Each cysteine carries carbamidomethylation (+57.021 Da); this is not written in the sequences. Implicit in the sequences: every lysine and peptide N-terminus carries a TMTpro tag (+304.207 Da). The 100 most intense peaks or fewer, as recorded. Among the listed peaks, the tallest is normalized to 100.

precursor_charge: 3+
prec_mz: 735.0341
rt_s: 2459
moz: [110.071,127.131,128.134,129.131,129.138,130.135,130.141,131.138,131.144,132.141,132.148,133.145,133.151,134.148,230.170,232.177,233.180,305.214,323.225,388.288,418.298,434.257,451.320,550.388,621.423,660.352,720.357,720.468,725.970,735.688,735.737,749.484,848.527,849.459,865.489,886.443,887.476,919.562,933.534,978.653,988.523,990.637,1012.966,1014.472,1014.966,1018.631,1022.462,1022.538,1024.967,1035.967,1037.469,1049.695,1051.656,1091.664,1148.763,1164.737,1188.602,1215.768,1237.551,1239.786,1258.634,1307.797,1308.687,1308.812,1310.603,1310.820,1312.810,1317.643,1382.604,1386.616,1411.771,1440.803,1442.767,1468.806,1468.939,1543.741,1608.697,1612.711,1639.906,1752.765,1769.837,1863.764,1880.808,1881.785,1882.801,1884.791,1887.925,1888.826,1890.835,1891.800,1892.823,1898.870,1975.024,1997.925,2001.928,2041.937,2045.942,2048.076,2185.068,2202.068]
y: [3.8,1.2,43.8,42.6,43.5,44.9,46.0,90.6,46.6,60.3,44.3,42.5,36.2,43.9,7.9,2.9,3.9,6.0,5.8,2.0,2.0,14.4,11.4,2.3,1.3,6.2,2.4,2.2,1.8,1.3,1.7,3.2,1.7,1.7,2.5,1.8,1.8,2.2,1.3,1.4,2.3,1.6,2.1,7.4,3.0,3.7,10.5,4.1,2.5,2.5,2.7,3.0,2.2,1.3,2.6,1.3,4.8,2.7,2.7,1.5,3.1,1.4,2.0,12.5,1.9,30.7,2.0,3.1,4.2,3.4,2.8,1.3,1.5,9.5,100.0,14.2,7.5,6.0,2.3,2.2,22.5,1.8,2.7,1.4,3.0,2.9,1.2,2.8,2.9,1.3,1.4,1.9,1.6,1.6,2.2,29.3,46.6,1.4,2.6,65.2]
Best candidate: EPEPEEAETPSTEK + a sodium ion in place of a proton (+21.982 Da) (site open)
Assignment confidence: fairly high
Measured neutral mass: 2202.080 Da
Assignments: [(127.131, "reporter"), (128.134, "reporter"), (129.131, "reporter"), (129.138, "reporter"), (130.135, "reporter"), (130.141, "reporter"), (131.138, "reporter"), (131.144, "reporter"), (132.141, "reporter"), (132.148, "reporter"), (133.145, "reporter"), (133.151, "reporter"), (134.148, "reporter"), (305.214, "cleaved tag"), (434.257, "b(1)"), (451.320, "y(1)"), (660.352, "b(3)"), (865.489, "y(5)"), (886.443, "b(5)"), (1188.602, "y(8)"), (1237.551, "b(8)"), (1317.643, "y(9)"), (1543.741, "y(11)"), (1752.765, "b(13)"), (1769.837, "y(13)")]

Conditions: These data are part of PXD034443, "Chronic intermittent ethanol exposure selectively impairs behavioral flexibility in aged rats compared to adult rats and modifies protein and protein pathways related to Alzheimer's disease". Taxonomy: Rattus norvegicus. Recorded for this sample: material: hippocampus; time: aged (70 weeks old at start); tmt mix: ethanol gavage and water gavage rats; fraction: 24. The digestion used trypsin. Mass spectrometer: Q Exactive HF.